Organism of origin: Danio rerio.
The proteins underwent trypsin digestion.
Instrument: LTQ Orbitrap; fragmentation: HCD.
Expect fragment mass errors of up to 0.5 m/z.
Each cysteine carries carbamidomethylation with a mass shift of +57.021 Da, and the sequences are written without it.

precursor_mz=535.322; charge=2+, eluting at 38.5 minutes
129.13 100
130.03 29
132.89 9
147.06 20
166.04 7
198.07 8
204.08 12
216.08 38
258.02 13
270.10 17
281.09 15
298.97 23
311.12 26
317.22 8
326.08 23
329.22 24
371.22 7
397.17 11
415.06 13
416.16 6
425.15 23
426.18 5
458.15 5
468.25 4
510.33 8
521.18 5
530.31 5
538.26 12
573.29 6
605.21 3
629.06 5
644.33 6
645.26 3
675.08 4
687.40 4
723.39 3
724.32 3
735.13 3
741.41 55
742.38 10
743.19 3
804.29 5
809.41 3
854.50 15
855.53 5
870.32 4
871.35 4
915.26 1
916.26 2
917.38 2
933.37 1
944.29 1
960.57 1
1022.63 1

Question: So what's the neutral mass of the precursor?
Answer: 1068.629 Da, the result of (m/z minus 1.00728) times 2.

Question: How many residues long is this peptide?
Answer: Residue count: 10.

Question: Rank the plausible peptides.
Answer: SKLPNNVLGK (prob. 99%)

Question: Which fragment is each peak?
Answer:
129.13  y1-H2O+
147.06  y1+
198.07  b2-H2O+
204.08  y2+
216.08  b2+
311.12  b3-H2O+
317.22  y3+
329.22  b3+
371.22  y7++
530.31  y5+
644.33  y6+
645.26  y6+ iso1
723.39  y7-H2O+
741.41  y7+
742.38  y7+ iso1
854.50  y8+
855.53  y8+ iso1

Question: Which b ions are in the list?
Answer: b2 and b3.

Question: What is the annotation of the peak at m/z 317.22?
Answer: Assignment for m/z 317.22: y3+, i.e. the last 3 residues (LGK), charge 1+.